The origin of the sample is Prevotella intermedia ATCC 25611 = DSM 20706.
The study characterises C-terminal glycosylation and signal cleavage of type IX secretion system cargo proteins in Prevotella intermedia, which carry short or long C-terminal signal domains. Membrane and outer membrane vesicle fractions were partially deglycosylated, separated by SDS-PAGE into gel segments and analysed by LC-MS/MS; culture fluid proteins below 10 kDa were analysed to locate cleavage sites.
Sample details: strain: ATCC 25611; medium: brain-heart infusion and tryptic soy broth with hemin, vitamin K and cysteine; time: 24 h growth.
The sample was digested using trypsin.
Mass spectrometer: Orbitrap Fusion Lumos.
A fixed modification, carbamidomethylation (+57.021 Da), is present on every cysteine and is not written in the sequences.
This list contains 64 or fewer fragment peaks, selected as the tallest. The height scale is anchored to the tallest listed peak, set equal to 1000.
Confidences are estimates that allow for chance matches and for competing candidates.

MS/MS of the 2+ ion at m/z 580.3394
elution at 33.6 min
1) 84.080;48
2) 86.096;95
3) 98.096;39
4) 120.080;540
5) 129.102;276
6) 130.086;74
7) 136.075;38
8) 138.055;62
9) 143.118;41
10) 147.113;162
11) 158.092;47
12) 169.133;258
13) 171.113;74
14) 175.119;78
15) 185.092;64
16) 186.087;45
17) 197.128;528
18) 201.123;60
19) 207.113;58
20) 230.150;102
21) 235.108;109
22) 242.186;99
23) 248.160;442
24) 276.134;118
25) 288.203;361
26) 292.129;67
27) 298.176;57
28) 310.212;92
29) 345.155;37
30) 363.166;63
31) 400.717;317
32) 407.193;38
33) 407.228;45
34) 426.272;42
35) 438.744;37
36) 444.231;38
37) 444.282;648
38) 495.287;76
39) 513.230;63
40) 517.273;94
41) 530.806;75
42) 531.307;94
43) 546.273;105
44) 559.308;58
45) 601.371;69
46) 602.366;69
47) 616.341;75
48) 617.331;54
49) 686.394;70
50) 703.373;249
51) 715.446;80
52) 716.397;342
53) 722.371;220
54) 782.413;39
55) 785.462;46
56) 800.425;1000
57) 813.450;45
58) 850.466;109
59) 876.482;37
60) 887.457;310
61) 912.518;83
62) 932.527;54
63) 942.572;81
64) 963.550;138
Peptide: [+26.0157]-VALKYDPVTK
Estimated probability: 65%
Ions assigned:
1) 84.080;48 immonium K-NH3
2) 86.096;95 immonium L/I
3) 98.096;39 a_1
4) 120.080;540 ?
5) 129.102;276 y_1-H2O
6) 130.086;74 y_1-NH3
7) 136.075;38 immonium Y
8) 138.055;62 ?
9) 143.118;41 ?
10) 147.113;162 y_1
11) 158.092;47 ?
12) 169.133;258 a_2
13) 171.113;74 ?
14) 175.119;78 ?
15) 185.092;64 ?
16) 186.087;45 ?
17) 197.128;528 b_2
18) 201.123;60 internal-VT
19) 207.113;58 ?
20) 230.150;102 y_2-H2O
21) 235.108;109 ?
22) 242.186;99 internal-LK
23) 248.160;442 y_2
24) 276.134;118 ?
25) 288.203;361 ?
26) 292.129;67 ?
27) 298.176;57 internal-PVT
28) 310.212;92 b_3
29) 345.155;37 ?
30) 363.166;63 ?
31) 400.717;317 ?
32) 407.193;38 internal-KYD
33) 407.228;45 b_7 2+
34) 426.272;42 y_4-H2O
35) 438.744;37 ?
36) 444.231;38 ?
37) 444.282;648 y_4
38) 495.287;76 ?
39) 513.230;63 ?
40) 517.273;94 ?
41) 530.806;75 ?
42) 531.307;94 ?
43) 546.273;105 ?
44) 559.308;58 y_5
45) 601.371;69 b_5
46) 602.366;69 ?
47) 616.341;75 ?
48) 617.331;54 ?
49) 686.394;70 ?
50) 703.373;249 ?
51) 715.446;80 ?
52) 716.397;342 b_6
53) 722.371;220 y_6
54) 782.413;39 ?
55) 785.462;46 ?
56) 800.425;1000 ?
57) 813.450;45 b_7
58) 850.466;109 y_7
59) 876.482;37 ?
60) 887.457;310 ?
61) 912.518;83 b_8
62) 932.527;54 ?
63) 942.572;81 ?
64) 963.550;138 y_8